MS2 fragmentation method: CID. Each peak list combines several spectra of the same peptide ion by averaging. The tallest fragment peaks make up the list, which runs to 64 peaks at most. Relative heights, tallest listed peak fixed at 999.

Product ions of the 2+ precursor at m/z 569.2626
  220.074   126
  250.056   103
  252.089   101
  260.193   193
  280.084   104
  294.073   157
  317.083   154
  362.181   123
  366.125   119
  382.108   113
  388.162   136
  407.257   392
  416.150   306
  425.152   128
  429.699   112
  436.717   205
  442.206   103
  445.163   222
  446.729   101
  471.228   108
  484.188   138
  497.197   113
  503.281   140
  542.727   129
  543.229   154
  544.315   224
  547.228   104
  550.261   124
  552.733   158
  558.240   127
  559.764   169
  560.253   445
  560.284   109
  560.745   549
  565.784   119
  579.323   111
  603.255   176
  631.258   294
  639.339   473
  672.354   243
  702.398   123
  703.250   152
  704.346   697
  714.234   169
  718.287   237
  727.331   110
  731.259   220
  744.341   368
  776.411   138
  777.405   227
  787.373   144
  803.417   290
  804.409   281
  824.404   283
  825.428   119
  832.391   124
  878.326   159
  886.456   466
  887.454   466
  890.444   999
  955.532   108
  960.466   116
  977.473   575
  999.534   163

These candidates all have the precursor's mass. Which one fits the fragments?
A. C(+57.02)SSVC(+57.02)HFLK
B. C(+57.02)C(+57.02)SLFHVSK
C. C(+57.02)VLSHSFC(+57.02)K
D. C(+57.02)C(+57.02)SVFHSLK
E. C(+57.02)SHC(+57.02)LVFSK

Answer: A, C(+57.02)SSVC(+57.02)HFLK. Matching b and y ions: 10 for A, 1 for B, 1 for C, 3 for D and 2 for E.

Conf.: 99%
Peak annotations:
* 890.444 = y7
* 704.346 = y5
* 977.473 = y8
* 560.745 = precursor-NH3++
* 560.253 = precursor-H2O++
* 407.257 = y3
* 416.150 = b4-H2O
* 803.417 = y6
* 804.409 = y6 M+1
* 544.315 = y4
* 445.163 = int(C(+57.02)HF)
* 731.259 = b6
* 436.717 = y7-H2O++
* 260.193 = y2
* 878.326 = b7
* 317.083 = b3-H2O
* 703.250 = a6
* 484.188 = int(SVC(+57.02)H)
* 558.240 = int(C(+57.02)HFL)
* 220.074 = a2
* 366.125 = b6++
* 960.466 = y8-NH3